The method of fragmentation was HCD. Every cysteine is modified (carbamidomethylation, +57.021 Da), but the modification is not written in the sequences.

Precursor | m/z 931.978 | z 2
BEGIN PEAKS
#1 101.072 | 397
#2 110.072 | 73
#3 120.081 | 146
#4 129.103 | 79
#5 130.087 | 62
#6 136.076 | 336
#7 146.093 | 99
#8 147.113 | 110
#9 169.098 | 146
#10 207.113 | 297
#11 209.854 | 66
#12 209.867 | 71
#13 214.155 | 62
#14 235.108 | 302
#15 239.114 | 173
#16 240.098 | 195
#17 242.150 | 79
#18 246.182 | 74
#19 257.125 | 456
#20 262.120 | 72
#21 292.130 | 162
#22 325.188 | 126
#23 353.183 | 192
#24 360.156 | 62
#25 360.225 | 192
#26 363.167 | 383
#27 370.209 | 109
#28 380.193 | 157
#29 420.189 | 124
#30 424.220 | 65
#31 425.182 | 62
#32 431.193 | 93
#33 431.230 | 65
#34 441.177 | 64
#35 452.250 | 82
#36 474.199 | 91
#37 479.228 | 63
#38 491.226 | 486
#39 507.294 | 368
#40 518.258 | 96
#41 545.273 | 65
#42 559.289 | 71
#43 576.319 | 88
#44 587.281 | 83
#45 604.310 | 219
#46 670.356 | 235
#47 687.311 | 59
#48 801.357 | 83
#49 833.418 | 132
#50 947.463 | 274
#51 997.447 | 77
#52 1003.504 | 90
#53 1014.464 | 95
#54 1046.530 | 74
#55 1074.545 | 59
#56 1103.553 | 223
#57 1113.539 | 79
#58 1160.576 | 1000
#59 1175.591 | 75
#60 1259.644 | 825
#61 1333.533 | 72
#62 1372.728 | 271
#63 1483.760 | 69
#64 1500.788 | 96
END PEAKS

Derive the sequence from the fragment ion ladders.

The precursor's neutral mass is 1861.941 Da, given m/z 931.978 and charge 2+.

From a start of water plus a proton (19.018), the y ions read from the C-terminal end:
y1 147.113: +128.095 = K
y2 246.182: +99.069 = V
y3 360.225: +114.043 = N
y4 507.294: +147.069 = F
y5 670.356: +163.062 = Y
y6 833.418: +163.062 = Y
y7 947.463: +114.045 = N
y8 1046.530: +99.067 = V
y9 1103.553: +57.023 = G
y10 1160.576: +57.023 = G
y11 1259.644: +99.068 = V
y12 1372.728: +113.084 = L/I
y13 1500.788: +128.060 = Q
From the last y ion to the whole peptide (MH+): 362.16 = a gap, not read here

Reading from the N-terminal end, the b series starts at a proton (1.007):
b2 235.108: +234.101 = a gap that may be A + Y, or F + S, or H + P (this step gives no order)
b3 363.167: +128.059 = Q
b4 491.226: +128.059 = Q
b5 604.310: +113.084 = L/I

From these steps alone: [234.101]QQLVGGVNYYFNVK. L stands for leucine or isoleucine, which have the same mass.

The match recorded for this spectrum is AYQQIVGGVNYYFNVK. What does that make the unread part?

The gap of 234.101 is AY, calculated 234.100.
Total: 1861.936 Da calculated, 1861.941 Da from the precursor.

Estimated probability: 0.99
Labelled peaks: y1 at 147.113 | y2 at 246.182 | y3 at 360.225 | y4 at 507.294 | y5 at 670.356 | y6 at 833.418 | y7 at 947.463 | y8 at 1046.530 | y9 at 1103.553 | y10 at 1160.576 | y11 at 1259.644 | y12 at 1372.728 | y13 at 1500.788 | b2 at 235.108 | b3 at 363.167 | b4 at 491.226 | b5 at 604.310 | y1-H2O at 129.103 | y1-NH3 at 130.087 | y13-NH3 at 1483.760 | b4-NH3 at 474.199 | b5-NH3 at 587.281 | b11-H2O at 1175.591 | a2 at 207.113 | a5 at 576.319 | internal-QI-CO at 214.155 | internal-QI at 242.150 | internal-QQ at 257.125 | internal-FN at 262.120 | internal-YQ at 292.130 | internal-QQI at 370.209 | internal-YQQ at 420.189 | internal-YFN at 425.182 | internal-NYY at 441.177 | Q immonium at 101.072 | F immonium at 120.081 | Y immonium at 136.076